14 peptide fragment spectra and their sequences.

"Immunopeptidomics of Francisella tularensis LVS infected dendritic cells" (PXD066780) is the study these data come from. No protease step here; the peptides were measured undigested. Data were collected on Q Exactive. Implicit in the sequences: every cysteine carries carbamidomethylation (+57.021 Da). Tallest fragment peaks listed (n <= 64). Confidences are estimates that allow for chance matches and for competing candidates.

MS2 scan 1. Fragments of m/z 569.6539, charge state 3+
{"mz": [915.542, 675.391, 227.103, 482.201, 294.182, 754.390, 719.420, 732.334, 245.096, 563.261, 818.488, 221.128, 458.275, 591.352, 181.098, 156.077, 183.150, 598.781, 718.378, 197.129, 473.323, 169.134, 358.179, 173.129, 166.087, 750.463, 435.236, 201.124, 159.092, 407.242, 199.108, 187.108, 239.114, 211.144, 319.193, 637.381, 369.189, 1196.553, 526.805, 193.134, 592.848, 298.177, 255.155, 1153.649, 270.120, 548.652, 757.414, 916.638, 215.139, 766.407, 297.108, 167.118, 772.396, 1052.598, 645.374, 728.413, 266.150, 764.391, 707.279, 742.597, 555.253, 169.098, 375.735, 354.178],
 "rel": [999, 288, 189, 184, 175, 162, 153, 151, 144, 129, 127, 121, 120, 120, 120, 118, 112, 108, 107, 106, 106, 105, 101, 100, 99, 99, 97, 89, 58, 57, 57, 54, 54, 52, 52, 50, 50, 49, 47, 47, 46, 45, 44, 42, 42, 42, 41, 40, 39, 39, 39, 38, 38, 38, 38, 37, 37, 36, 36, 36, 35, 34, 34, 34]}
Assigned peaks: y1 166.087, y6 719.420, y7 818.488, y8 915.542, y8^2 458.275, y9 1052.598, y9^2 526.805, y10 1153.649, y12^2 675.391, b2 245.096, b3 358.179, b2-CH4SO 181.098, b3-CH4SO 294.182, b6-CH4SO 591.352, b7-CH4SO 728.413, int. PVT 298.177, int. PVTH 435.236, int. PVVRNA 637.381, int. PLPVTH 645.374
ID: M(+15.99)PLPVTHPVVRNALF
Probability correct: 0.99

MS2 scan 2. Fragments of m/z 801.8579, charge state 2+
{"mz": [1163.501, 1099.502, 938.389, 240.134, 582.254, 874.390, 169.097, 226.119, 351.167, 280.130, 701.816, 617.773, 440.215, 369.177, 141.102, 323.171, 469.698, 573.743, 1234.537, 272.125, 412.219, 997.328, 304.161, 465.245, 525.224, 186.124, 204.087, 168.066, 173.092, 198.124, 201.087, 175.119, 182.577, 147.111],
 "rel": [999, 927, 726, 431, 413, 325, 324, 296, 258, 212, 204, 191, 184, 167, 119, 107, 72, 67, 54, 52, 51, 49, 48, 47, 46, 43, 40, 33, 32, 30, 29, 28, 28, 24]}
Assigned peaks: y1 175.119, y2 304.161, y8 938.389, y8^2 469.698, y10 1163.501, y10^2 582.254, y11 1234.537, y11^2 617.773, y13^2 701.816, b2 201.087, b4 369.177, b5 440.215, y8-CH4SO 874.390, y10-CH4SO 1099.502, y10-NH3^2 573.743, b3-H2O 280.130, b4-H2O 351.167, a2 173.092, a5 412.219, int. AP-CO 141.102, int. AP 169.097, int. PQ-CO 198.124, int. PQ 226.119, int. APA 240.134, int. PQP 323.171, int. PAAPQ 465.245
ID: EAPAAPQPSM(+15.99)SSEER
Probability correct: 0.90

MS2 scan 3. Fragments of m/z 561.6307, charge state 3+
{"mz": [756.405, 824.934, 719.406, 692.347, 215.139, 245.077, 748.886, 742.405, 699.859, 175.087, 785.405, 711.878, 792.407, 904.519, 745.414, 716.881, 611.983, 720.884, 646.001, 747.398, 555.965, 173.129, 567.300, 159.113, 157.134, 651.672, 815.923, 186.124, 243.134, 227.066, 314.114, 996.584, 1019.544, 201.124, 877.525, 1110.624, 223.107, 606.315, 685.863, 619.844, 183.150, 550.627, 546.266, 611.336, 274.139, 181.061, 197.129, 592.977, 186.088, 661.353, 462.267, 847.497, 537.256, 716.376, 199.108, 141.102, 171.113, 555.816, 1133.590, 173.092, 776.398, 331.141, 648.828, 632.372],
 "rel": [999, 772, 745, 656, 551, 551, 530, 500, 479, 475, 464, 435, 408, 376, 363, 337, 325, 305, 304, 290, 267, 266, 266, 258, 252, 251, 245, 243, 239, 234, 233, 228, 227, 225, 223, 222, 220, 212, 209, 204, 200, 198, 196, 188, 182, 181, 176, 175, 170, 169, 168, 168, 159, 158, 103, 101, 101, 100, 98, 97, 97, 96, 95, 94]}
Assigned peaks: y4 462.267, y6 632.372, y7 719.406, y8 847.497, y9 904.519, y10 1019.544, y11 1133.590, y11^2 567.300, y12^2 648.828, y13^2 692.347, y14^2 748.886, y15^2 792.407, b15^2 776.398, y2-H2O 201.124, a2 159.113
ID: VSISYNDGKSAVSRSL
Probability correct: 0.99

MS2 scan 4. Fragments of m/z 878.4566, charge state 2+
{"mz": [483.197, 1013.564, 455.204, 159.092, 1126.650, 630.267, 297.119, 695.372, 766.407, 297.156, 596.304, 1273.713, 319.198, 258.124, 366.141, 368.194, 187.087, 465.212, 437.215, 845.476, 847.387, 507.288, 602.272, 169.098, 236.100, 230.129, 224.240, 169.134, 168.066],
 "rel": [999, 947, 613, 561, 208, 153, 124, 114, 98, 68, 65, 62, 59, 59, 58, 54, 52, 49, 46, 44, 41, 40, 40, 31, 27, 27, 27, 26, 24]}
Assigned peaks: y3 319.198, y8 845.476, y10 1013.564, y10^2 507.288, y11 1126.650, y12 1273.713, b3 297.119, b4 483.197, b5 630.267, a4 455.204, a5 602.272, int. PA 169.098, int. AW-CO 230.129, int. AW 258.124, int. PAQ 297.156, int. PAQA 368.194, int. PAQADI 596.304, imm(W) 159.092
ID: (-17.03)-QNAWFLPAQADIVATK
Probability correct: 0.90

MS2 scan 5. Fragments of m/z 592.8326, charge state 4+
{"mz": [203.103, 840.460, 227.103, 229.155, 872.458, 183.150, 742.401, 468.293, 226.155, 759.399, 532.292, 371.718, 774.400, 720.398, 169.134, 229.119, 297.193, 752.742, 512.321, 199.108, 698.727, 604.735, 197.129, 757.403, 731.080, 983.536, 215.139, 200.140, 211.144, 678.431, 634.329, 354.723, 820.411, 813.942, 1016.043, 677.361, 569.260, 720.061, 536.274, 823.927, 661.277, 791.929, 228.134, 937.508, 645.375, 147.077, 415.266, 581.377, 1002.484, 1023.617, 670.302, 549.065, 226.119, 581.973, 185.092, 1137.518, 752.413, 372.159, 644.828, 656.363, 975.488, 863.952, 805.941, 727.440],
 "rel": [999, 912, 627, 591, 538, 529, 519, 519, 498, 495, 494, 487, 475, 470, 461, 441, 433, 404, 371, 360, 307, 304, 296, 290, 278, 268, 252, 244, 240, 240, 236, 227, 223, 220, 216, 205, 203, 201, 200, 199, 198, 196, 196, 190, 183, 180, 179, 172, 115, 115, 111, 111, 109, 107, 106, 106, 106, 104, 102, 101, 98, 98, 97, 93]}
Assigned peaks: y4 532.292, y5 645.375, y6^2 371.718, y13^2 774.400, y14^2 823.927, y15^2 872.458, y15^3 581.973, y18^3 677.361, y19^3 720.061, y20^3 752.413, b2 211.144, b15^2 813.942, y4-CH4SO 468.293, y5-CH4SO 581.377, y6-CH4SO 678.431, y13-CH4SO^2 742.401, y14-CH4SO^2 791.929, y15-CH4SO^2 840.460, y15-NH3^2 863.952, a2 183.150, int. AKP 297.193, int. KSAK 415.266, int. PKSAK 512.321, y19^3 13C 720.398
ID: LPKSAKPVSQMRMATPLLM(+15.99)RP
Probability correct: 0.90

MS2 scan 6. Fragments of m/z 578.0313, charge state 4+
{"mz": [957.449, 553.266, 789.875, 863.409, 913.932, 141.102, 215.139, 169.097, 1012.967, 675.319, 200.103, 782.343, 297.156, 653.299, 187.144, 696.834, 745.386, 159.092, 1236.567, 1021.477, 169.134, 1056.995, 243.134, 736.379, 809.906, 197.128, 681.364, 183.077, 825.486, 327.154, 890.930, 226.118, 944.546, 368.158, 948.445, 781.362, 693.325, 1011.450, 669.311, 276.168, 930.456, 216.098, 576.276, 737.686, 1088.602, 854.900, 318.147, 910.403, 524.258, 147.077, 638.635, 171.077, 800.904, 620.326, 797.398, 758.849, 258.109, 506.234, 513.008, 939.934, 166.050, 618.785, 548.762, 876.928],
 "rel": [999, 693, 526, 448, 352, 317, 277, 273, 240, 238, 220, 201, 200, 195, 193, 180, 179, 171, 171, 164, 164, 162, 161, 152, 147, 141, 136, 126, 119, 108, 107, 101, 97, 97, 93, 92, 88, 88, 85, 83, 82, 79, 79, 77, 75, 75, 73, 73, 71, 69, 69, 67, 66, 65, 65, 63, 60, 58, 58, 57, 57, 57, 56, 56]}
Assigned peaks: y3 368.158, y4 524.258, y5 653.299, y5^2 327.154, y6 782.343, y7 910.403, y8 1011.450, y10 1236.567, y10^2 618.785, y11^2 696.834, y12^2 789.875, y13^2 863.409, y14^2 913.932, y15^2 957.449, y15^3 638.635, y16^2 1021.477, y17^2 1056.995, y18^4 553.266, b2 197.128, y5-H2O^2 318.147, y12-NH3^2 781.362, y13-NH3^2 854.900, y15-H2O^2 948.445, y16-NH3^2 1012.967, a2 169.134, int. PA-CO 141.102, int. PA 169.097, int. AQ 200.103, int. QS 216.098, int. PQ 226.118, int. QE 258.109, int. PAQ 297.156, imm(W) 159.092
ID: VPAQSTFWRPQTQEERPHD
Probability correct: 0.99

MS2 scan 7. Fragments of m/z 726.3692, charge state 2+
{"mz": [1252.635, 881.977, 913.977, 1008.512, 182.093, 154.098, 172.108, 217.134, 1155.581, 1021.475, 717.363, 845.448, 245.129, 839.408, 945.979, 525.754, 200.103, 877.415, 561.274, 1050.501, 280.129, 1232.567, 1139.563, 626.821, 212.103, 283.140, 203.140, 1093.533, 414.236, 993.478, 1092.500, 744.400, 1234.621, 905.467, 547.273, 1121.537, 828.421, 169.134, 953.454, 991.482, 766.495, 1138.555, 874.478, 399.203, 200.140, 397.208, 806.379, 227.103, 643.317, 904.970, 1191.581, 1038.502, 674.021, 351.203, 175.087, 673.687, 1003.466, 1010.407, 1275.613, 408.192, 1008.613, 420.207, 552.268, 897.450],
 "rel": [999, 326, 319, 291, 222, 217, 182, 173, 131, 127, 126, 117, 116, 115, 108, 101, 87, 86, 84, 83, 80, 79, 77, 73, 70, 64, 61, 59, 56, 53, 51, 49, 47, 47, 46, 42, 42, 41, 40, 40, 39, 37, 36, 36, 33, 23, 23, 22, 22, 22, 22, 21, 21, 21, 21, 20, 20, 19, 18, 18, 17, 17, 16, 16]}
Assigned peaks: y2 203.140, y4 414.236, y7 744.400, y8 845.448, y9 1008.512, y10 1155.581, y11 1252.635, y11^2 626.821, b2 200.103, b9 1038.502, y4-NH3 397.208, y8-NH3 828.421, y9-NH3 991.482, y10-NH3 1138.555, y11-H2O 1234.621, b2-H2O 182.093, b3-NH3 280.129, b9-NH3 1021.475, b11-NH3 1232.567, a2 172.108, precursor-H2O^2 717.363, int. PN 212.103, int. PF-CO 217.134, int. PF 245.129, int. PNA 283.140, int. PFY 408.192
ID: QAPFYTRSSPNAL
Probability correct: 0.99

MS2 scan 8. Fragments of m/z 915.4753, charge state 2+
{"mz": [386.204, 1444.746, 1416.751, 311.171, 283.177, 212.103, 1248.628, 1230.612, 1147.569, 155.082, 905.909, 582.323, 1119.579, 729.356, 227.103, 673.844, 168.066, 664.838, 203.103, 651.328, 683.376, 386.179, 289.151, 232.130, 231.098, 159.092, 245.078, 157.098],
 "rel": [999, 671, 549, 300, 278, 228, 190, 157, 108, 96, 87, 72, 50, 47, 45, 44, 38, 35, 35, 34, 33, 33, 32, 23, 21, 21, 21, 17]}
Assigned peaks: y3 232.130, y4 289.151, y5 386.204, y7 582.323, y8 683.376, b2 245.078, b6 729.356, b10 1147.569, b11 1248.628, b13 1444.746, y2-H2O 157.098, b11-H2O 1230.612, a10 1119.579, a13 1416.751, int. PG 155.082, int. PGG 212.103, int. VPGG 311.171
ID: DEAKERASFITPVPGGVG
Probability correct: 0.90

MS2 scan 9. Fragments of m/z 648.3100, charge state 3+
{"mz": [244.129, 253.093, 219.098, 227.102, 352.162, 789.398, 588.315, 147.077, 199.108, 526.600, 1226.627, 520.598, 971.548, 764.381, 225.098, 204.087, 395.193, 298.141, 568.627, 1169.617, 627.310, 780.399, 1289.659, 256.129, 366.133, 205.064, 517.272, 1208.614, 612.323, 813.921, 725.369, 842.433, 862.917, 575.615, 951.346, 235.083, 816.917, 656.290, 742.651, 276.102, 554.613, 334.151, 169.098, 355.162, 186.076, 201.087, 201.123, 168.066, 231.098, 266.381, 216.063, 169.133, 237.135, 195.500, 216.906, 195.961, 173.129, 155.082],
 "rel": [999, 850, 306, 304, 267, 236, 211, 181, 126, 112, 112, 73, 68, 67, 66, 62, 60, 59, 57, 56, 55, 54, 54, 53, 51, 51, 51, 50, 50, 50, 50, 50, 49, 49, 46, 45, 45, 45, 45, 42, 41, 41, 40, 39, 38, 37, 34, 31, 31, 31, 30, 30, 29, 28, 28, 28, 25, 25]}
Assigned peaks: y2 219.098, y3 366.133, b2 253.093, b3 352.162, b11^2 612.323, b13^2 725.369, b15^2 789.398, b16^2 862.917, y2-H2O 201.087, y7-CH4SO 656.290, b2-H2O 235.083, b3-H2O 334.151, b15-H2O^2 780.399, a2 225.098, int. AGM(+15.99) 276.102, int. APE 298.141, int. GAPE 355.162
ID: DHVTNLRKMGAPEAGM(+15.99)AE
Probability correct: 0.90

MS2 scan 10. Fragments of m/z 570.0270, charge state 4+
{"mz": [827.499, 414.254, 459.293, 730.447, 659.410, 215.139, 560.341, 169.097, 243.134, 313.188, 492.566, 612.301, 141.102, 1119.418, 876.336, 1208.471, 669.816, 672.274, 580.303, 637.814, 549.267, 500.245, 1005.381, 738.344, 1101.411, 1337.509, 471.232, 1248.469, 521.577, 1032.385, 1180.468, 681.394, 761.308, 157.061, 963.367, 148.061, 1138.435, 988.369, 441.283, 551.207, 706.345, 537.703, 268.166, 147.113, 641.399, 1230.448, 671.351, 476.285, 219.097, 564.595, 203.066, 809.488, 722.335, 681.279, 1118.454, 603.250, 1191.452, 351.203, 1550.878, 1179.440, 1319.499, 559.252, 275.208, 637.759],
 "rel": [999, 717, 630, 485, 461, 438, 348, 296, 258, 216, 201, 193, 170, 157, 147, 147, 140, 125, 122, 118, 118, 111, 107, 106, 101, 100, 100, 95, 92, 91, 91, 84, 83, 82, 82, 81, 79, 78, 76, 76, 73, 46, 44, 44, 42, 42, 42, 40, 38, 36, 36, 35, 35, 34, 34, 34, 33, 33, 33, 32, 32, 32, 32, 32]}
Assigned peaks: y1 147.113, y2 275.208, y4 459.293, y5 560.341, y6 659.410, y7 730.447, y8 827.499, y8^2 414.254, b2 243.134, b10 1118.454, b11^2 603.250, y4-H2O 441.283, y6-H2O 641.399, y8-H2O 809.488, b12-H2O^2 637.759, b13-H2O^2 681.279, a2 215.139, int. AP-CO 141.102, int. AP 169.097, int. DS 203.066, int. PAV 268.166, int. PSK 313.188
ID: IEDDSGRETDSSSAPAVTPSKK
Probability correct: 0.90

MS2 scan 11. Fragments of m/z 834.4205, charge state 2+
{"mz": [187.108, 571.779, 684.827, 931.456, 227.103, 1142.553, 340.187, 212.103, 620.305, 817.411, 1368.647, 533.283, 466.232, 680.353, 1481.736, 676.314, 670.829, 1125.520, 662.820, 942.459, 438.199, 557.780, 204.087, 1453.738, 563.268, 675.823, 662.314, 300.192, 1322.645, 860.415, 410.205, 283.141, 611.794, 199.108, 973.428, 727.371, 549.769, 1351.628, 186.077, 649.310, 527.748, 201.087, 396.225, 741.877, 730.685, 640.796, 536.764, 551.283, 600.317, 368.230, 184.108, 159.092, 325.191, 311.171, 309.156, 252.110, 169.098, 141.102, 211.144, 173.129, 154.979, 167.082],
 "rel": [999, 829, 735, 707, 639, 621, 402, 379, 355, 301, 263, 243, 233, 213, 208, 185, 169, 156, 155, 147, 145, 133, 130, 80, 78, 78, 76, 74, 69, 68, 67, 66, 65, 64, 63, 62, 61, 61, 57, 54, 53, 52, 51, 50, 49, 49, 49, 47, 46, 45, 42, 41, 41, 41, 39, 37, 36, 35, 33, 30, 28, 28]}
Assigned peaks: y2 187.108, y3 300.192, b2 169.098, b3 283.141, b4 396.225, b5 533.283, b6 680.353, b7 817.411, b8 931.456, b8^2 466.232, b10 1142.553, b10^2 571.779, b11^2 620.305, b12 1368.647, b12^2 684.827, b13 1481.736, b10-NH3 1125.520, b10-NH3^2 563.268, b11-NH3^2 611.794, b12-NH3 1351.628, b12-H2O^2 675.823, b12-NH3^2 676.314, a2 141.102, a4 368.230, a13 1453.738, int. PN-CO 184.108, int. PE-CO 199.108, int. IP 211.144, int. PN 212.103, int. PE 227.103, int. HN 252.110, int. PNP 309.156, int. PEI 340.187, int. PNPE 438.199, int. PNPEI 551.283
ID: APNLHFHNPNPEIPA
Probability correct: 0.99

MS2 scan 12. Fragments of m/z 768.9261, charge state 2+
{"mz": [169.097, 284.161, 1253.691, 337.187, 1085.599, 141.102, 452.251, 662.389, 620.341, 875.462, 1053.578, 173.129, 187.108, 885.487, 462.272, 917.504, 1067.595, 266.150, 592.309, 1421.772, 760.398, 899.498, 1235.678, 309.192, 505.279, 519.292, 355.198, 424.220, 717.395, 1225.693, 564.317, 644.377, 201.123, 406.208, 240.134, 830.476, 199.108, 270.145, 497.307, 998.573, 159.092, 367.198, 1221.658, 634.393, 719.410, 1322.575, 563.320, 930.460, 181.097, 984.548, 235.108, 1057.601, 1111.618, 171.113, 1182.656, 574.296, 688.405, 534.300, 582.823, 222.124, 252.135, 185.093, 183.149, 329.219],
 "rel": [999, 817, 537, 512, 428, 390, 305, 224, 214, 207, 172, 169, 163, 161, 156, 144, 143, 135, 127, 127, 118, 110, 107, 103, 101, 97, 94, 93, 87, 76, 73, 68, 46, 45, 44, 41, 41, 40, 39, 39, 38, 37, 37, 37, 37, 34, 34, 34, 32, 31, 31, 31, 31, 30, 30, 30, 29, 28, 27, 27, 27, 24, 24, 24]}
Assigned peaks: y2 187.108, y3 284.161, y4 355.198, y5 452.251, y7 620.341, y10 875.462, b2 201.123, b3 329.219, b5 563.320, b6 662.389, b7 719.410, b9 917.504, b11 1085.599, b12 1182.656, b13 1253.691, b15 1421.772, y2-H2O 169.097, y3-H2O 266.150, y4-H2O 337.187, b6-H2O 644.377, b9-H2O 899.498, b11-H2O 1067.595, b11-H2O^2 534.300, b12-H2O^2 582.823, b13-H2O 1235.678, a2 173.129, a6 634.393, a11 1057.601, a13 1225.693, int. PT-CO 171.113, int. PT-H2O 181.097, int. PT 199.108, int. SF 235.108, int. APA 240.134, int. TPA-H2O 252.135, int. TPA 270.145, int. PTPA 367.198, int. VKSF 462.272, int. PAPAPA 505.279
ID: TVKSFVGPTPAPAPAP
Probability correct: 0.99

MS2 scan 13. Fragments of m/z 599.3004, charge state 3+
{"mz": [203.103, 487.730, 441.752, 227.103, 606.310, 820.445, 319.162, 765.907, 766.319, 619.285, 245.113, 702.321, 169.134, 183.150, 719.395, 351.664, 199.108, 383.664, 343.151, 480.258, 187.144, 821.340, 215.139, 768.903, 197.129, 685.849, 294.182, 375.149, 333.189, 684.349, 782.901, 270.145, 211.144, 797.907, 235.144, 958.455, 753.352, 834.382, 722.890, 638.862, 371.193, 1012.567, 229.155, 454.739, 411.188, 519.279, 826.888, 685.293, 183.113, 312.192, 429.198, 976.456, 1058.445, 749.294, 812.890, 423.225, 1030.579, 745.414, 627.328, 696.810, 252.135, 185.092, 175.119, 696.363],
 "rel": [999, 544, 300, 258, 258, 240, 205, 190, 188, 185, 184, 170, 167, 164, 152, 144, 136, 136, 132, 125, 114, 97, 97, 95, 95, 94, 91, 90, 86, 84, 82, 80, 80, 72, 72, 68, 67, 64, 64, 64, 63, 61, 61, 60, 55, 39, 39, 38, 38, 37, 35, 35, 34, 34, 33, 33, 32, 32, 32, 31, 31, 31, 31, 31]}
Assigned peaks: y3 319.162, y5 519.279, y6 606.310, y7 719.395, y8 820.445, y10 1030.579, b6 619.285, b7 766.319, b7^2 383.664, b9 976.456, y10-H2O 1012.567, b7-CH4SO 702.321, b7-NH3 749.294, b7-NH3^2 375.149, b9-H2O 958.455, int. PLT-H2O 294.182, int. PLT 312.192
ID: GGKDFNM(+15.99)PLTISSLKDG
Probability correct: 0.90

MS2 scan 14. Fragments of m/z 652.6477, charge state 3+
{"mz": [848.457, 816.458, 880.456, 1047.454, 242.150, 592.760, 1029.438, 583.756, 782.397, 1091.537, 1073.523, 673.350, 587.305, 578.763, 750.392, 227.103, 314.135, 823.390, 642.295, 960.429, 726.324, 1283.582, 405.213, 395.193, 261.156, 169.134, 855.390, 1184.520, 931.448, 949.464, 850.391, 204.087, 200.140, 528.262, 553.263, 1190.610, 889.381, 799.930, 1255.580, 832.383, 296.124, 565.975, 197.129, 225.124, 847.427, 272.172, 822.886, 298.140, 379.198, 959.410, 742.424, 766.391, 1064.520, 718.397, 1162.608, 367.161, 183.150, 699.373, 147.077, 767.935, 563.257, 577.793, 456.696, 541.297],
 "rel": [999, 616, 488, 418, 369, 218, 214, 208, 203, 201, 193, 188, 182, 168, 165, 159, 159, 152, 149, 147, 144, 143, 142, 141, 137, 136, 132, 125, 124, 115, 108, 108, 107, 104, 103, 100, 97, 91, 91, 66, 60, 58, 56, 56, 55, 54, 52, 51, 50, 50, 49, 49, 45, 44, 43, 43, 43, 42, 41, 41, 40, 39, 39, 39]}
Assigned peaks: y2 261.156, y6 673.350, b4 563.257, b5 726.324, b6 889.381, b7 960.429, b8 1047.454, b9 1184.520, b9^2 592.760, b10 1283.582, b10^2 642.295, b8-H2O 1029.438, b9-H2O^2 583.756, a10 1255.580, int. PES-H2O 296.124, int. PES 314.135, int. PESVK 541.297
ID: RNYEYYASHVPESVKN
Probability correct: 0.99